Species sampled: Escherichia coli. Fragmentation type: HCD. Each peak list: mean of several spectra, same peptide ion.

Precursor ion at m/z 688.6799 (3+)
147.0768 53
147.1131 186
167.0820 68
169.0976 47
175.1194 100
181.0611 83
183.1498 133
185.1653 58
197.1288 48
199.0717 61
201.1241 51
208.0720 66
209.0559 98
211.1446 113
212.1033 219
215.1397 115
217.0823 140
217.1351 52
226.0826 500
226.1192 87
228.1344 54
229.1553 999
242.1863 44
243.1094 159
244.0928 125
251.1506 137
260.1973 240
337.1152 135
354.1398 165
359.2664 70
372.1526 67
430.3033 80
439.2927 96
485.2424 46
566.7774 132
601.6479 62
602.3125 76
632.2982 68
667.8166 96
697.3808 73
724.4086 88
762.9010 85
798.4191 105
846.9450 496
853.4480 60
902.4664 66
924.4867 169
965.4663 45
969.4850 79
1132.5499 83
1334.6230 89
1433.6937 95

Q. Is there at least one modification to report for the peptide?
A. No, there is none to report.

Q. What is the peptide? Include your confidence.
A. ENQPAMVRDVAEYMAVLK
Reliability: very strong

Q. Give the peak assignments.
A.
ion	m/z
y1+	147.1131
b2-H2O+	226.0826
y2-H2O+	242.1863
b2+	244.0928
y2+	260.1973
b3-H2O+	354.1398
y3+	359.2664
b3+	372.1526
y4+	430.3033
y12++	697.3808
y6+	724.4086
y13++	762.9010
y14++	798.4191
y15++	846.9450
y7+	853.4480
y16-NH3++	902.4664
y8+	924.4867

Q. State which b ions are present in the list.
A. b2 and b3.

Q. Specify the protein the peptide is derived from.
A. Uncharacterized metal-dependent hydrolase YcfH (ycfH, P0AFQ7), residues 218 to 235.